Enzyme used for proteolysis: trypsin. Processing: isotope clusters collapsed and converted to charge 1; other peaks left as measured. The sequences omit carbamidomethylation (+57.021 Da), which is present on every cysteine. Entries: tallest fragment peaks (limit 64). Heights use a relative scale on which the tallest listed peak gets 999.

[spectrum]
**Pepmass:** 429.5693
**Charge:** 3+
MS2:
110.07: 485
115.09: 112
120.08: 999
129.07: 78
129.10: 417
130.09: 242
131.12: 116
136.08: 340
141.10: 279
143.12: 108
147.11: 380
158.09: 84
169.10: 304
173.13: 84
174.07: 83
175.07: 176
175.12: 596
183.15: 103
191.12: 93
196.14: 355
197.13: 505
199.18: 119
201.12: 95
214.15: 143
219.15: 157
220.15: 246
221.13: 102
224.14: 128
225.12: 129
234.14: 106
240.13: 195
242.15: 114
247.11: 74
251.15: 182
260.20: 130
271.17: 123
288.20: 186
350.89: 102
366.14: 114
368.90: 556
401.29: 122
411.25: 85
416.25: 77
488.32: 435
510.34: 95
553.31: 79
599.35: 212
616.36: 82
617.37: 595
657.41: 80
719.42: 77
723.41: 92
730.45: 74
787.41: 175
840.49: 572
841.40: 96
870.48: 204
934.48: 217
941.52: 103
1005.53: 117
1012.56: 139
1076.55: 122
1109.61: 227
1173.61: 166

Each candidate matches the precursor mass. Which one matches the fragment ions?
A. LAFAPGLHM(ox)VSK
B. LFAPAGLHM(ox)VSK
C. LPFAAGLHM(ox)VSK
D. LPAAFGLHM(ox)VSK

D; LPAAFGLHM(ox)VSK. The matched b and y ions number 4 for A, 4 for B, 5 for C and 7 for D.

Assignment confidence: 99%
Fragment annotation: 147.11 -> y1, 234.14 -> y2, 787.41 -> y7, 934.48 -> y8, 1005.53 -> y9, 1076.55 -> y10, 1173.61 -> y11, 129.10 -> y1-H2O, 130.09 -> y1-NH3, 416.25 -> y4-CH4SO, 553.31 -> y5-CH4SO, 723.41 -> y7-CH4SO, 870.48 -> y8-CH4SO, 941.52 -> y9-CH4SO, 1012.56 -> y10-CH4SO, 1109.61 -> y11-CH4SO, 183.15 -> a2, 240.13 -> internal PAA, 110.07 -> immonium H, 120.08 -> immonium F